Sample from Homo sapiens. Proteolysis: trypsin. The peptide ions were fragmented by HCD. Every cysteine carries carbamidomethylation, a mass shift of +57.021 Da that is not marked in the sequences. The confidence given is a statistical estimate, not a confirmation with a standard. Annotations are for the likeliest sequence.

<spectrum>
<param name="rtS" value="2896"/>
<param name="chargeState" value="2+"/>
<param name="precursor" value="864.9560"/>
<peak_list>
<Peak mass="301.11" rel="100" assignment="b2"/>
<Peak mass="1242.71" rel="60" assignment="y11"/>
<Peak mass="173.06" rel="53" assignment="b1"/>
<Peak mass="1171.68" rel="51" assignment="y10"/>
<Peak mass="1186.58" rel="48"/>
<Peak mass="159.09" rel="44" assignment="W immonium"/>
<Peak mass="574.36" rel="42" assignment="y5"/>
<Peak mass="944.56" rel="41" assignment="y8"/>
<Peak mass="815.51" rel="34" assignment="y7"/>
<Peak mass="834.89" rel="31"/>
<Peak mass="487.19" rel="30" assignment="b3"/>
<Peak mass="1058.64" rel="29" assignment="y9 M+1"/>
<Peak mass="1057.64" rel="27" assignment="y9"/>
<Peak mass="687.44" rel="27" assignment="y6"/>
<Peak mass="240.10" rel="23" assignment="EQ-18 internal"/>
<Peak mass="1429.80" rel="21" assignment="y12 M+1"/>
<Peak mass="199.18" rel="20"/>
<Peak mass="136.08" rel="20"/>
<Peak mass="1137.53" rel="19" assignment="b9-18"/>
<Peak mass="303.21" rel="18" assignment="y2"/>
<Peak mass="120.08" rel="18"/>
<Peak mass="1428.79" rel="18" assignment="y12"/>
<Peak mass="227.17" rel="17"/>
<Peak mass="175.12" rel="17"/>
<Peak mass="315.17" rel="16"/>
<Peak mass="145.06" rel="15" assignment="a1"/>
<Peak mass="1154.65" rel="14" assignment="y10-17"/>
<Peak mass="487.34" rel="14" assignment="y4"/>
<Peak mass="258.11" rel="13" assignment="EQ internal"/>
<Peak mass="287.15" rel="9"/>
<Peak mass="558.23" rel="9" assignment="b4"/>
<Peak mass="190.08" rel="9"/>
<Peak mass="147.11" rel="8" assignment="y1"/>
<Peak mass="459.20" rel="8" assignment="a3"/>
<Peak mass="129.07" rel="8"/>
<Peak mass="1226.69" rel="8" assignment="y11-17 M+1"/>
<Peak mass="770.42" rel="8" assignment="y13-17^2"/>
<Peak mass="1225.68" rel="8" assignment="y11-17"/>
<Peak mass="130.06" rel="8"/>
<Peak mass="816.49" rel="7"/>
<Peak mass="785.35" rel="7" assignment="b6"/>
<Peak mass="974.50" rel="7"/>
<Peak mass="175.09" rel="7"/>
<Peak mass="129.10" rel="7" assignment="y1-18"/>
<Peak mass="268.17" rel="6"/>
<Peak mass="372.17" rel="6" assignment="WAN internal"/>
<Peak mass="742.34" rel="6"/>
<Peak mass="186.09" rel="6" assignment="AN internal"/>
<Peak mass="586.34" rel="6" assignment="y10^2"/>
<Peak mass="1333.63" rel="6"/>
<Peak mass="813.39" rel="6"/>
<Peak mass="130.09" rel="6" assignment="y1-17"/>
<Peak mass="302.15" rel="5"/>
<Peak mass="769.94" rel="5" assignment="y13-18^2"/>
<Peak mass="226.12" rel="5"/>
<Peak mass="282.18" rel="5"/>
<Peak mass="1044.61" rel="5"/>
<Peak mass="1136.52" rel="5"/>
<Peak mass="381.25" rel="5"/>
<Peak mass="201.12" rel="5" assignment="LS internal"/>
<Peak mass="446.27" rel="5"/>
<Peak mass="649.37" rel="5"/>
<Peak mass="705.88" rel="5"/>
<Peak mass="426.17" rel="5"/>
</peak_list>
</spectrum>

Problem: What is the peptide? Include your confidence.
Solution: (+43.01)-EQWANLEQLSAIRK
Conf.: 99%
Not ruled out: none

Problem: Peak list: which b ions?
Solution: b1, b2, b3, b4 and b6.